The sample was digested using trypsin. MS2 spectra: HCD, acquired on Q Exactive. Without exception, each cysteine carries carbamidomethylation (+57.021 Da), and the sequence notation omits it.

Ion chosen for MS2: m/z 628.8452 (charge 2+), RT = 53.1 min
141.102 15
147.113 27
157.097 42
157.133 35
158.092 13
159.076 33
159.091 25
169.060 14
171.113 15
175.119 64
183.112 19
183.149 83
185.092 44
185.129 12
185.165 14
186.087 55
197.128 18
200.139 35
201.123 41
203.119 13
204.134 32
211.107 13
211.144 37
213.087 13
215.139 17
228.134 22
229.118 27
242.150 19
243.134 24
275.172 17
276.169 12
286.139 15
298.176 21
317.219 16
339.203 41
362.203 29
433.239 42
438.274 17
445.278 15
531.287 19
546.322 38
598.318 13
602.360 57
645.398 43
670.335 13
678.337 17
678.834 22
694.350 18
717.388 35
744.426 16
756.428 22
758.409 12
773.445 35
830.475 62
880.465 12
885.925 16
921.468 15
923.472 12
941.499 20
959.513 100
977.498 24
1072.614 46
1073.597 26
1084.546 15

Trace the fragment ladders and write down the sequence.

The precursor is at m/z 628.8452, its charge is 2+, and its neutral mass is 1255.676 Da.

In the y series, reading runs from the C-terminus and begins at water plus a proton (19.018):
y1 147.113: +128.095 = K
y2 204.134: +57.021 = G
y3 275.172: +71.038 = A
y4 362.203: +87.031 = S
y5 433.239: +71.036 = A
y6 546.322: +113.083 = L/I
y7 645.398: +99.076 = V
y8 773.445: +128.047 = Q
End of the y ladder to MH+: 483.24 = unidentified residues

So far the sequence reads [gap 483.24]QVLASAGK, with masses in place of the unread parts. Read L as L or I.

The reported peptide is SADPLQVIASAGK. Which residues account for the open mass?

483.24 = SADPL (calculated 483.233)
Its calculated mass is 1255.677 Da, and the precursor gives 1255.676.

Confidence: secure
Annotation: 147.11: y1, 159.08: b2, 204.13: y2, 275.17: y3, 362.20: y4, 433.24: y5, 546.32: y6, 645.40: y7, 756.43: y8-NH3, 773.45: y8